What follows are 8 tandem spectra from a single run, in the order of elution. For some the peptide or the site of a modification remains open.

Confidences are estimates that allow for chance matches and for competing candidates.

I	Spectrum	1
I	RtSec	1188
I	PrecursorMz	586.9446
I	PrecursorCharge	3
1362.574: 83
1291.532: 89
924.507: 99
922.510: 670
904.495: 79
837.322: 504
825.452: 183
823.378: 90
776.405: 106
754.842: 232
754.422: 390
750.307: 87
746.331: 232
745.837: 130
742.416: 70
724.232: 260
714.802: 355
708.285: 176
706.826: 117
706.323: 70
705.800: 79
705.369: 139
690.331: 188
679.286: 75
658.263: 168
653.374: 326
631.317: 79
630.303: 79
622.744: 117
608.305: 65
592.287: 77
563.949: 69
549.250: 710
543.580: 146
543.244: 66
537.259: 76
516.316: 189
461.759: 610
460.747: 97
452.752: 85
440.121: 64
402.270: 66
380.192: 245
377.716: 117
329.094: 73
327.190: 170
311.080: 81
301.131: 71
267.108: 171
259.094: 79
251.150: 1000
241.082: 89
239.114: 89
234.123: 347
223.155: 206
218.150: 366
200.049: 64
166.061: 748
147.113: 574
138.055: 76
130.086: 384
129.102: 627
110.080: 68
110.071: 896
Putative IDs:
1) IHEGC(cam)E(-h2o)EPATHNALAK	75%
2) IHEGC(cam)EE(-h2o)PATHNALAK	10%
Annotation, assuming the first:
- immonium H, 110.071
- y(1)-H2O, 129.102
- y(1)-NH3, 130.086
- y(1), 147.113
- y(2), 218.150
- a(2), 223.155
- int(TH), 239.114
- int(E(-h2o)E), 241.082
- b(2), 251.150
- int(HE), 267.108
- int(GC(cam)E(-h2o)-H2O), 311.080
- y(6)++, 327.190
- int(GC(cam)E(-h2o)), 329.094
- y(7)++, 377.716
- b(3), 380.192
- y(4), 402.270
- y(9)-H2O++, 452.752
- y(9)++, 461.759
- y(5), 516.316
- y(15)+++, 549.250
- int(PATHNA), 592.287
- y(6), 653.374
- b(12)++, 679.286
- y(13)++, 690.331
- b(13)-H2O++, 705.800
- b(6), 708.285
- b(13)++, 714.802
- y(14)-H2O++, 745.837
- y(14)-NH3++, 746.331
- y(7), 754.422
- y(14)++, 754.842
- y(15)++, 823.378
- y(8), 825.452
- b(7), 837.322
- y(9)-H2O, 904.495
- y(9), 922.510

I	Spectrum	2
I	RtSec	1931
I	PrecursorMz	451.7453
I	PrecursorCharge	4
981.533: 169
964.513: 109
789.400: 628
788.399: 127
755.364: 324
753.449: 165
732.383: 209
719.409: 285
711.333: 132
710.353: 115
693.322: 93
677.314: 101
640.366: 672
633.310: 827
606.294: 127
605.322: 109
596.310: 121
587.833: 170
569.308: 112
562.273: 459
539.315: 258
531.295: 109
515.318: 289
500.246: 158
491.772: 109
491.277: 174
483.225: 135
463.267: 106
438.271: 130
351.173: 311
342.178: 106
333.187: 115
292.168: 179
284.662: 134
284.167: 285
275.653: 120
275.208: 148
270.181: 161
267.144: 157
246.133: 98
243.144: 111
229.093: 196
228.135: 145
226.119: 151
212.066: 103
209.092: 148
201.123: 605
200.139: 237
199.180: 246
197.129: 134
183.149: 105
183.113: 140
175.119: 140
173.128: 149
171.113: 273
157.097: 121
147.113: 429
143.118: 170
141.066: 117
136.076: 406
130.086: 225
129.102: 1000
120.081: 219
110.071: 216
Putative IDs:
1) NKQELD(-h2o)INNITTYKK	80%
Annotation:
- y(1)-H2O, 129.102
- y(1)-NH3, 130.086
- immonium Y, 136.076
- y(1), 147.113
- b(2)-NH3, 226.119
- b(2), 243.144
- y(2), 275.208
- int(INN), 342.178
- y(3), 438.271
- b(4)-NH3, 483.225
- y(8)++, 491.277
- b(4), 500.246
- y(4), 539.315
- y(5), 640.366
- b(6)-NH3, 693.322
- b(6), 710.353
- y(6), 753.449
- y(8)-NH3, 964.513
- y(8), 981.533

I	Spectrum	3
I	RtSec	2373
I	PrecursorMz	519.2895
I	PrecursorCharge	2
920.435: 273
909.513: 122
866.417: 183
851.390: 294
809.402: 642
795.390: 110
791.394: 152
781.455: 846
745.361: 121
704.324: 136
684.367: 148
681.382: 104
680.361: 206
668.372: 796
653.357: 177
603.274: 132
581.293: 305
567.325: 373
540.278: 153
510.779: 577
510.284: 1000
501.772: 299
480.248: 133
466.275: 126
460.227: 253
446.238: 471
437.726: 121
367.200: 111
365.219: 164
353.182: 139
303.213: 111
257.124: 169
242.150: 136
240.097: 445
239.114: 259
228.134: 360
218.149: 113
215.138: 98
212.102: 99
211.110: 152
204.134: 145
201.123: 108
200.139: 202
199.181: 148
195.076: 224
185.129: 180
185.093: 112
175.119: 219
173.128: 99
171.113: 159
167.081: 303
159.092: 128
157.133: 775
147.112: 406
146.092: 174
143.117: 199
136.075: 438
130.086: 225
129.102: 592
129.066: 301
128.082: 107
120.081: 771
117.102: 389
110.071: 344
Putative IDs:
1) QQLTTYRK	99%
Formula: C45H76N14O14; Intensity explained: 42%
Annotation:
- y(1)-H2O, 129.102
- y(1)-NH3, 130.086
- immonium Y, 136.075
- y(1), 147.112
- b(2)-H2O, 239.114
- b(2)-NH3, 240.097
- b(2), 257.124
- y(2), 303.213
- b(3)-NH3, 353.182
- b(7)-NH3++, 437.726
- b(7)++, 446.238
- y(3), 466.275
- precursor-H2O++, 510.284
- precursor-NH3++, 510.779
- y(4), 567.325
- y(5), 668.372
- y(6), 781.455
- y(7), 909.513

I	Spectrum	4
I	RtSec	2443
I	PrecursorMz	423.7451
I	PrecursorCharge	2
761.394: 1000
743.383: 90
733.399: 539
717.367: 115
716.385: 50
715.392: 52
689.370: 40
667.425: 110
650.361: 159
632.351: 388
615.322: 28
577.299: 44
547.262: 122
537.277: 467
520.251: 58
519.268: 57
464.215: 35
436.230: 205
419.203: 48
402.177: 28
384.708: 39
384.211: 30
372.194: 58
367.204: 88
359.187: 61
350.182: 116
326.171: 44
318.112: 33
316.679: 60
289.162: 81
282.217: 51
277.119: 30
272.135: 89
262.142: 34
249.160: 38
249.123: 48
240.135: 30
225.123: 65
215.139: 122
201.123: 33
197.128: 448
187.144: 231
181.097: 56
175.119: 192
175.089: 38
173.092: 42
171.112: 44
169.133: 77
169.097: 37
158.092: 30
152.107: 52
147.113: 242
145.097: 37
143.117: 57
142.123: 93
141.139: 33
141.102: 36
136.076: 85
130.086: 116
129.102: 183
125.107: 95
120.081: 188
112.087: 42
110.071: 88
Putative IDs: no reliable match

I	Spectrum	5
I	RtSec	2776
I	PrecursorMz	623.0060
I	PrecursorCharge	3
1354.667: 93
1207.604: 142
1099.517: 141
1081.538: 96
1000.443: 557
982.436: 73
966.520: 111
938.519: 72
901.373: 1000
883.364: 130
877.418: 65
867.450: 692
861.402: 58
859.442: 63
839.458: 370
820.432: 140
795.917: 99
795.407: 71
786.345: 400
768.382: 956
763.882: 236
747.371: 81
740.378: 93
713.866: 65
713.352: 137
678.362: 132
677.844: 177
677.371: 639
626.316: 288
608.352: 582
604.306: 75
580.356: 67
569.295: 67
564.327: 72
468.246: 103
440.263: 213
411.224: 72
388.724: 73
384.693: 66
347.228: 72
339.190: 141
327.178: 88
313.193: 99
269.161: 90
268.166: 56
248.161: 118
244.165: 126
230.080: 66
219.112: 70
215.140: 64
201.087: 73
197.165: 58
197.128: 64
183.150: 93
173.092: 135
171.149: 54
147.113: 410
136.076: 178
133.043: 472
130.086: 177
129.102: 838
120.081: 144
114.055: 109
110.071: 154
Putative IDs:
1) KVITAFNDGLNHLD(-h2o)SLK	20%
2) KVITAFND(-h2o)GLNHLDSLK	15%
Annotation, assuming the first:
- immonium H, 110.071
- immonium F, 120.081
- y(1)-H2O, 129.102
- y(1)-NH3, 130.086
- y(1), 147.113
- y(3), 347.228
- int(LD(-h2o)SL), 411.224
- y(11)++, 604.306
- y(12)++, 677.844
- y(13)++, 713.352
- y(14)++, 763.882
- b(15)-H2O++, 795.407
- y(15)++, 820.432
- y(11), 1207.604
- y(12), 1354.667

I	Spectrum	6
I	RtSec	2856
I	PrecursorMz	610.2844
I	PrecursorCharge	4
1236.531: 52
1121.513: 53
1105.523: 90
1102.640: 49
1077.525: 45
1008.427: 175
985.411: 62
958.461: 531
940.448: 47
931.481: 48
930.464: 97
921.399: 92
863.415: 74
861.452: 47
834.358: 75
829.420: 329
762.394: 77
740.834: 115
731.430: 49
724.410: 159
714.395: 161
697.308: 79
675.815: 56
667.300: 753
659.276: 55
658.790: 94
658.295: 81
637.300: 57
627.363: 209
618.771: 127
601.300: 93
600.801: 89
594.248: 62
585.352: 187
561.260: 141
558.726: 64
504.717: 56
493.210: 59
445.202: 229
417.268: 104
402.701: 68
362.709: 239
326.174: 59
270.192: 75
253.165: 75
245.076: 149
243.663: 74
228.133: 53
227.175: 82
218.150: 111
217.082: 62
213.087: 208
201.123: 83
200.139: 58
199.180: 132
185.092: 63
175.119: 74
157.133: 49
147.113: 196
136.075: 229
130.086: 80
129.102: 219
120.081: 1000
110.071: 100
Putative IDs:
1) LRFPAEDEFPDLSSHN(-nh3)NHMAK	35%
2) LRFPAEDEFPDLSSHNN(-nh3)HMAK	35%
Annotation, assuming the first:
- immonium H, 110.071
- immonium F, 120.081
- y(1)-H2O, 129.102
- y(1)-NH3, 130.086
- y(1), 147.113
- int(PD-CO), 185.092
- y(2)-H2O, 200.139
- y(2)-NH3, 201.123
- int(PD), 213.087
- int(ED-CO), 217.082
- y(2), 218.150
- int(ED), 245.076
- b(2)-NH3, 253.165
- b(2), 270.192
- y(12)+++, 445.202
- y(9)++, 504.717
- y(10)++, 561.260
- b(5), 585.352
- y(11)++, 618.771
- y(12)-H2O++, 658.295
- y(12)-NH3++, 658.790
- y(12)++, 667.300
- y(6), 697.308
- b(6), 714.395
- y(13)++, 740.834
- b(7), 829.420
- y(7), 834.358
- y(8), 921.399
- a(8), 930.464
- b(8)-H2O, 940.448
- b(8), 958.461
- y(9), 1008.427
- b(9), 1105.523
- y(10), 1121.513
- y(11), 1236.531

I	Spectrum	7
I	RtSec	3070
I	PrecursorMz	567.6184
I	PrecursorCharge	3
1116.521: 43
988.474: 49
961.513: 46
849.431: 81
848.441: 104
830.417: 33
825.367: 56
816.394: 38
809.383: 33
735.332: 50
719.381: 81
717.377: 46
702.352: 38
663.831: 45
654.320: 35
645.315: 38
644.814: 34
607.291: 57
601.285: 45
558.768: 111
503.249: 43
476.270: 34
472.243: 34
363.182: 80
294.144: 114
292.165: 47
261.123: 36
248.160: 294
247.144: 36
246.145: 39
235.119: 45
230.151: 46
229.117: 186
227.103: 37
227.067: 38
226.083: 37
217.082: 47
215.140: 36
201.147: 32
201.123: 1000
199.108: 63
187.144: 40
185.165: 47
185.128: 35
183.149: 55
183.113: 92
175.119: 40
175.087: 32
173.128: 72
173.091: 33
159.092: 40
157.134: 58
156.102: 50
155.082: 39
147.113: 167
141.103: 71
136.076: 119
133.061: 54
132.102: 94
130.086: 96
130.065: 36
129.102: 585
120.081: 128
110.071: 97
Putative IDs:
1) KYPYW(ox)PHQPIENL	35%
2) KYPYWPH(ox)QPIENL	15%
3) KYPYWP(ox)HQPIENL	10%
4) KYP(ox)YWPHQPIENL	10%
Annotation, assuming the first:
- immonium H, 110.071
- y(1), 132.102
- immonium Y, 136.076
- immonium W, 159.092
- y(2)-NH3, 229.117
- y(2), 246.145
- b(2), 292.165
- b(8)++, 558.768
- b(9)++, 607.291
- b(10)++, 663.831
- b(7), 988.474
- b(8), 1116.521

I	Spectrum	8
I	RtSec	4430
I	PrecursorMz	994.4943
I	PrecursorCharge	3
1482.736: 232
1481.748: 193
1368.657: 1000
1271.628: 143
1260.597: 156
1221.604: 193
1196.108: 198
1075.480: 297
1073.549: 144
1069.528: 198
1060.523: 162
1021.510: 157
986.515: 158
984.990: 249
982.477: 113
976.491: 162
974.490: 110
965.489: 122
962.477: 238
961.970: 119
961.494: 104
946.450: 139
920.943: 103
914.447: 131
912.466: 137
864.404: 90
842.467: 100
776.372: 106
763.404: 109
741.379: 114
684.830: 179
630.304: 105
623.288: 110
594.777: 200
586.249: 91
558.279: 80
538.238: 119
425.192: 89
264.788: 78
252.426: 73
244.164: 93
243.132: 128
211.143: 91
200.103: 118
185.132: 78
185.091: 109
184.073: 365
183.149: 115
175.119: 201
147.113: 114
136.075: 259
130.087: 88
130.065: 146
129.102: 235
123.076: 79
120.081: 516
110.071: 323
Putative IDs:
1) NSDGKIEMAELAQILPTEENFLLCFR	90%
Formula: C131H209N33O42S2; Intensity explained: 49%
Annotation:
- immonium F, 120.081
- y(1), 175.119
- int(LP-CO), 183.149
- b(2)-H2O, 184.073
- int(AQ), 200.103
- int(LP), 211.143
- int(IE), 243.132
- y(3), 425.192
- b(10)++, 538.238
- b(11)++, 594.777
- b(12)++, 630.304
- y(11)++, 684.830
- y(12)++, 741.379
- y(7), 912.466
- b(18)-H2O++, 961.970
- b(18)-NH3++, 962.477
- b(10), 1075.480
- y(10), 1271.628
- y(11), 1368.657
- y(12), 1481.748
- b(14)-H2O, 1482.736

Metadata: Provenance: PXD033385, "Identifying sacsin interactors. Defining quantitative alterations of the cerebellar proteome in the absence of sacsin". Species listed for the study: Homo sapiens and Mus musculus. Experimental condition: strain: C57BL/6; material: cerebellum; genotype: wild type; extract: whole tissue lysate (8 M urea); method: Orbitrap Exploris 480. The protein sample was treated with trypsin for digestion. The data were collected using HCD fragmentation.